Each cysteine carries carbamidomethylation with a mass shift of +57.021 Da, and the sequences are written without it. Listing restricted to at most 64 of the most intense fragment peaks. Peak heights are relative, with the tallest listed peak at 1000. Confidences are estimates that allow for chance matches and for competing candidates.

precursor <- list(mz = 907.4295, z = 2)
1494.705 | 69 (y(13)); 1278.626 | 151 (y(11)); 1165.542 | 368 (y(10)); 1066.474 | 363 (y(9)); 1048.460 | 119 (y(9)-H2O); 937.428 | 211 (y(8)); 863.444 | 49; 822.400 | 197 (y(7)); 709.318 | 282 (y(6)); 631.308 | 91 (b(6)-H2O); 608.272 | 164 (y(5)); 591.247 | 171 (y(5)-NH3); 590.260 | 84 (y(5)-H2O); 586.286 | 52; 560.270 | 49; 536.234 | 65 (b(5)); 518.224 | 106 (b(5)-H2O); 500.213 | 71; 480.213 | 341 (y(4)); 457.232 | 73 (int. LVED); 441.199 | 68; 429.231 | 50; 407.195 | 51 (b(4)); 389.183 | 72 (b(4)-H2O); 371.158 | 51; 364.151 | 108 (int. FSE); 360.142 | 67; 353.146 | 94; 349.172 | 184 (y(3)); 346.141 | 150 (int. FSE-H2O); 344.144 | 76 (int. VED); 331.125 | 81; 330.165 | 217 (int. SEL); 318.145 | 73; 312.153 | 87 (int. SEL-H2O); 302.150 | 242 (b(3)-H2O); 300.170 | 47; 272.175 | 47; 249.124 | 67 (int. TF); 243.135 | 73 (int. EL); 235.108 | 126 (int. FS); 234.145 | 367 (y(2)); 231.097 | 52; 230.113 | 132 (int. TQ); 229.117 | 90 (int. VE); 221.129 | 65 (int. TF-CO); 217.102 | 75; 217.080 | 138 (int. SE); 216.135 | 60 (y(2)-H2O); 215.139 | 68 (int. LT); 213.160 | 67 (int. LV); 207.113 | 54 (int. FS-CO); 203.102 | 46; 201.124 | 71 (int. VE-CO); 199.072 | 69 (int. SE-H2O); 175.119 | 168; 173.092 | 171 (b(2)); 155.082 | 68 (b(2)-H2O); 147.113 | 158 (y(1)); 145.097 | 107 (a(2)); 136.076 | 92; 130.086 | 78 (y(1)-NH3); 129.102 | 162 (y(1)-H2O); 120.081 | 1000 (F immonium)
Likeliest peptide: ATFSELVEDLTQMDSK
Confidence: secure, 99%
Next best: n/a
Molecular formula: C77H124N18O30S
Monoisotopic mass: 1812.8451 Da
Backbone bonds with an ion: 14 of 15
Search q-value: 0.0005
Protein's organism: Spodoptera frugiperda

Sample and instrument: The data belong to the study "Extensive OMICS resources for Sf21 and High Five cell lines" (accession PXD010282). The study's record names Spodoptera frugiperda and Trichoplusia ni. Experimental condition: strain: Sf21; material: cells; extract: tryptic peptides, high pH reversed-phase prefractionated; method: MaxQuant Andromeda peak list, HCD FTMS. The digesting enzyme was trypsin. Multiply charged fragments may be listed at their singly charged m/z, since the data were charge-deconvoluted.